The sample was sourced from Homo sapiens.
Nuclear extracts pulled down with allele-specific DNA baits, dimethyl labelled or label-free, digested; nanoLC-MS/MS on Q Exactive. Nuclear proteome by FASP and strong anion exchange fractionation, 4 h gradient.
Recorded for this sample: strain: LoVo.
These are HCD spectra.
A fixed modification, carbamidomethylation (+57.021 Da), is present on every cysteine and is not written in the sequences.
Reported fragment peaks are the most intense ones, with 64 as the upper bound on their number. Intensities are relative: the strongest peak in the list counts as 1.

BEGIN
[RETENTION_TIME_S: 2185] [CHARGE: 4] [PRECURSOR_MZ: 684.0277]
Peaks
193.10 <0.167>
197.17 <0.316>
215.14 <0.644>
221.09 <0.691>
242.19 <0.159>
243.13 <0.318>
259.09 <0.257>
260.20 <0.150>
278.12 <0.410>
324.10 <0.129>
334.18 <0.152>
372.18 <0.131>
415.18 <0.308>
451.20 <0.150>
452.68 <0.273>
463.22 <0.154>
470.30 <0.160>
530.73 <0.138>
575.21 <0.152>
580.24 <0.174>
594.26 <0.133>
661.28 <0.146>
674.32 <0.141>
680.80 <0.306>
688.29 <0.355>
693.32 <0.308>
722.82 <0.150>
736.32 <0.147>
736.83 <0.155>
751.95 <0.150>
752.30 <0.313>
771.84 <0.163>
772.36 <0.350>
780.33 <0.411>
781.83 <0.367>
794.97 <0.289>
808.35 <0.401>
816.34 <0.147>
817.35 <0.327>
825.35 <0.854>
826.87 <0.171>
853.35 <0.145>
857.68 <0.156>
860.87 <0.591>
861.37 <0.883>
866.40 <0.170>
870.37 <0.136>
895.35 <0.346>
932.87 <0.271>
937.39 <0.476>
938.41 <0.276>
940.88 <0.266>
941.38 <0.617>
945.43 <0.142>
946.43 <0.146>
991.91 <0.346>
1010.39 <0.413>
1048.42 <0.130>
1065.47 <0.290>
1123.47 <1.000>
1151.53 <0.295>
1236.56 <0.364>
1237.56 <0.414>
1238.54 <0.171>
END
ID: YGLEECTCASSDGKDDKELCHVC
Confidence: 99%
Mods: only the fixed ones; Formula: C108H169N31O44S4; Precursor error: -0.2 ppm; Matched intensity: 34%; Protein match: Disintegrin and metalloproteinase domain-containing protein 10 (ADAM10, O14672); Protein positions: 575-597; Protein's organism: Homo sapiens; Observed mass: 2732.082 Da
Fragment annotation: 861.37 y15^2 M+1; 825.35 y14^2; 221.09 b2; 860.87 y15^2; 278.12 y2; 781.83 y13^2; 688.29 y5; 415.18 y3; 680.80 y11^2; 940.88 y16^2; 193.10 a2; 463.22 b4; 334.18 b3; 575.21 y4; 816.34 y14-18^2; 946.43 y7 M+1; 853.35 b7; 945.43 y7; 530.73 y8^2; 372.18 int(LEE)